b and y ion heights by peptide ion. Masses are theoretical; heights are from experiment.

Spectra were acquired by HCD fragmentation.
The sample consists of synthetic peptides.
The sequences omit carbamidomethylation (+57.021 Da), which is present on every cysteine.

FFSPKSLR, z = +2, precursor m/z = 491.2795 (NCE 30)
175.1190 20 y1
252.1686 7 y4^2+
288.2030 3 y2
295.1441 45 b2
300.6950 32 y5^2+
344.2110 72 y6^2+
375.2350 11 y3
382.1761 11 b3
417.7452 18 y7^2+
503.3300 10 y4
600.3828 81 y5
687.4148 100 y6
807.4399 2 b7
834.4832 19 y7

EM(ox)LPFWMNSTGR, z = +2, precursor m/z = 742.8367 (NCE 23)
175.1190 1 y1
232.1404 4 y2
277.0853 34 b2
333.1881 4 y3
390.1693 32 b3
420.2201 7 y4
534.2631 18 y5
548.2557 64 y9^2+
604.7977 28 y10^2+
634.2905 2 b5
665.3035 31 y6
820.3698 5 b6
851.3829 25 y7
951.4103 2 b7
998.4512 9 y8
1095.5040 100 y9
1208.5881 16 y10

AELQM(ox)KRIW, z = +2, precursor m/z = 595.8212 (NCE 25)
201.0870 30 b2
205.0972 33 y1
314.1711 9 b3
318.1812 9 y2
437.2342 32 b7^2+
439.2393 11 y6^2+
442.2296 6 b4
474.2823 19 y3
493.7762 41 b8^2+
495.7813 100 y7^2+
560.3026 24 y8^2+
589.2650 13 b5
602.3773 22 y4
749.4127 24 y5
873.4611 10 b7
877.4713 23 y6
990.5554 20 y7

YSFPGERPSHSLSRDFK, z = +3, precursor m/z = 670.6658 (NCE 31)
147.1128 8 y1
251.1026 11 b2
294.1812 5 y2
587.3042 10 y10^2+
652.3413 6 y5
665.3547 5 y11^2+
758.3868 12 y13^2+
765.4254 2 y6
806.9131 100 y14^2+
852.4574 4 y7
858.9081 6 b15^2+
880.4474 22 y15^2+
923.9634 19 y16^2+
932.4423 1 b16^2+
1173.6011 2 y10

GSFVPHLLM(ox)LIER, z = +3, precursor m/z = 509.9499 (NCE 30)
145.0608 10 b2
175.1190 5 y1
292.1292 7 b3
304.1616 5 y2
417.2456 6 y3
520.7997 35 y8^2+
530.3297 8 y4
569.3260 100 y9^2+
618.8603 14 y10^2+
677.3651 8 y5
692.3945 4 y11^2+
790.4492 15 y6
903.5332 20 y7
1040.5922 4 y8
1137.6449 5 y9

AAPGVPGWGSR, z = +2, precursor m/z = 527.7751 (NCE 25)
143.0815 2 b2
297.1557 2 b4
330.1666 2 y6^2+
396.2242 9 b5
456.7379 100 y9^2+
492.2565 1 y10^2+
659.3260 43 y6
758.3944 1 y7
815.4158 3 y8
912.4686 5 y9

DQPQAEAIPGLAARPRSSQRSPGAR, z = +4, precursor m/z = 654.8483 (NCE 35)
175.1190 32 y1
244.0928 53 b2
341.1456 3 b3
400.2303 6 y4
487.2623 9 y5
588.6627 76 y17^3+
599.8236 6 y11^2+
626.3574 18 y18^3+
650.0364 44 y19^3+
693.0507 35 y20^3+
716.7297 100 y21^3+
759.4158 26 y22^3+
791.7668 50 y23^3+
805.4533 6 y15^2+
882.4904 26 y17^2+
1074.5908 3 y21^2+

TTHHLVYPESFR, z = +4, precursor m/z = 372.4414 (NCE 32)
175.1190 52 y1
203.1026 2 b2
205.1133 3 y3^2+
239.1139 4 b4^2+
295.6559 13 b5^2+
322.1874 37 y2
340.1616 10 b3
345.1901 27 b6^2+
409.2194 100 y3
426.7218 12 b7^2+
449.2269 9 y7^2+
477.2205 26 b4
538.2620 12 y4
590.3045 44 b5
635.3148 3 y5
689.3729 45 b6
852.4363 7 b7

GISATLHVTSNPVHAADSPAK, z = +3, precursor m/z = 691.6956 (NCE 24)
147.1128 16 y1
171.1128 26 b2
218.1499 3 y2
258.1448 8 b3
315.2027 10 y3
329.1819 3 b4
398.7010 82 y8^2+
402.2347 69 y4
430.2296 14 b5
496.7616 42 y10^2+
541.2855 17 b11^2+
543.3137 8 b6
553.7831 8 y11^2+
588.2988 19 y6
589.8118 25 b12^2+
597.2991 7 y12^2+
639.3461 8 b13^2+
647.8229 33 y13^2+
659.3359 45 y7
680.3726 22 b7
697.3572 36 y14^2+
707.8755 50 b14^2+
743.3940 25 b15^2+
765.8866 89 y15^2+
778.9126 5 b16^2+
779.4410 17 b8
796.3948 100 y8
822.4286 31 y16^2+
836.4261 77 b17^2+
872.9525 36 y17^2+
879.9421 18 b18^2+
895.4632 6 y9
908.4710 16 y18^2+
951.9871 84 y19^2+
963.9871 27 b20^2+
967.5208 5 b10
992.5160 11 y10
1081.5636 43 b11
1277.6848 28 b13
1294.6385 8 y13